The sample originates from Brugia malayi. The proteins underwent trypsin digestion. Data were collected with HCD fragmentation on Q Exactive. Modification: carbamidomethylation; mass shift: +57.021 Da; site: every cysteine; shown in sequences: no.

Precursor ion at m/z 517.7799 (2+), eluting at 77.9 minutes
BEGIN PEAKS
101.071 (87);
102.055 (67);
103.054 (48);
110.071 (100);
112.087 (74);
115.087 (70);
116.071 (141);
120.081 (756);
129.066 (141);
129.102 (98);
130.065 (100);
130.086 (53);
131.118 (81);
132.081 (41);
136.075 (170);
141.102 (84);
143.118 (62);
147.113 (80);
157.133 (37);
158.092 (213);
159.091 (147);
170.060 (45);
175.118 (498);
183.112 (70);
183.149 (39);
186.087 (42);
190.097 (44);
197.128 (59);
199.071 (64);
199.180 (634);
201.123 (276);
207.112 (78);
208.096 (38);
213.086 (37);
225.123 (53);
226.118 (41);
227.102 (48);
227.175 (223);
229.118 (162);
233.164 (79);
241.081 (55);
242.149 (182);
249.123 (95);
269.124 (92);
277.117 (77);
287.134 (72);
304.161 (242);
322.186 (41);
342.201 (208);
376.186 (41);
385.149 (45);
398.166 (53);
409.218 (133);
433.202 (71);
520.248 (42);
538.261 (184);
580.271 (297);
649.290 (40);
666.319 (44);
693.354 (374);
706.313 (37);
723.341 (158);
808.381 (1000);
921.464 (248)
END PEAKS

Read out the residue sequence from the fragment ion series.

In neutral form, the 2+ precursor at m/z 517.7799 has a mass of 1033.545 Da.

Starting from water plus a proton (19.018), the y series reads from the C-terminus:
y1 175.118: +156.100 = R
y2 304.161: +129.043 = E
y3 433.202: +129.041 = E
y4 580.271: +147.069 = F
y5 693.354: +113.083 = L/I
y6 808.381: +115.027 = D
y7 921.464: +113.083 = L/I
Last y -> MH+ (whole peptide): 113.09 = L/I

With a proton (1.007) as the starting point, the b ladder from the N-terminus reads:
b2 227.175: +226.168 = maybe L/I + L/I
b3 342.201: +115.026 = D

The spectrum is assigned to ILDIFEER, calculated mass 1033.544 Da. The mass differences alone cannot distinguish L from I.

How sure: very high, 99%
Peaks accounted for: 808.381 [y6]; 120.081 [imm(F)]; 199.180 [a2]; 175.118 [y1]; 693.354 [y5]; 580.271 [y4]; 201.123 [internal-LD-CO]; 921.464 [y7]; 304.161 [y2]; 227.175 [b2]; 158.092 [y1-NH3]; 342.201 [b3]; 229.118 [internal-LD]; 249.123 [internal-FE-CO]; 277.117 [internal-FE]; 112.087 [imm(R-NH3)]; 287.134 [y2-NH3]; 433.202 [y3]; 102.055 [imm(E)]; 376.186 [internal-DIF]